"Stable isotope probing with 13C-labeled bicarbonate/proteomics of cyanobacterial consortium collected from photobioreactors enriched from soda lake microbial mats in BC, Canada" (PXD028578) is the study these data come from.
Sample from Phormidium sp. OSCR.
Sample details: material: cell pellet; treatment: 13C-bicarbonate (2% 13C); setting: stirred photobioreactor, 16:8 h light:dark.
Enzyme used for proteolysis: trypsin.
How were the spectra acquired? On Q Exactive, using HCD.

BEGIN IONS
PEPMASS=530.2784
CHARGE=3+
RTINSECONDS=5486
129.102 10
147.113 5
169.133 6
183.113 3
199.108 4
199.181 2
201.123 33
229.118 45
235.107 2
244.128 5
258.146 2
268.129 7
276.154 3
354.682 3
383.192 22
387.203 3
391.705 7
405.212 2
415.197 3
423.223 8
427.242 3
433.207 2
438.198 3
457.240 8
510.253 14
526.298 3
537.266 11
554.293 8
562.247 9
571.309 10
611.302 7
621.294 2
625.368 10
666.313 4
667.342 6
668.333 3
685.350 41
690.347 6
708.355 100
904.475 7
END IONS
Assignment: VEVDKNPVPTSFEK
Posterior probability: 99%
Could also be: nothing close
Chemical formula: C71H113N17O24
Calculated monoisotopic mass: 1587.8144 Da
Bonds covered: 10 of 13
Neutral mass: 1587.813 Da
Order not shown by the fragments: V1-E2, V3-K5
Ions assigned: 129.102 [y1-H2O], 147.113 [y1], 199.108 [internal PT], 201.123 [a2], 229.118 [b2], 235.107 [internal SF], 244.128 [internal DK], 258.146 [y2-H2O], 276.154 [y2], 354.682 [y6^2], 383.192 [b7-NH3^2], 391.705 [b7^2], 405.212 [y3-H2O], 423.223 [y3], 433.207 [internal PTSF], 457.240 [internal VDKN], 510.253 [y4], 562.247 [internal PTSFE], 571.309 [b5], 611.302 [y5], 667.342 [b6-H2O], 685.350 [b6], 690.347 [y6-H2O], 708.355 [y6], 904.475 [y8]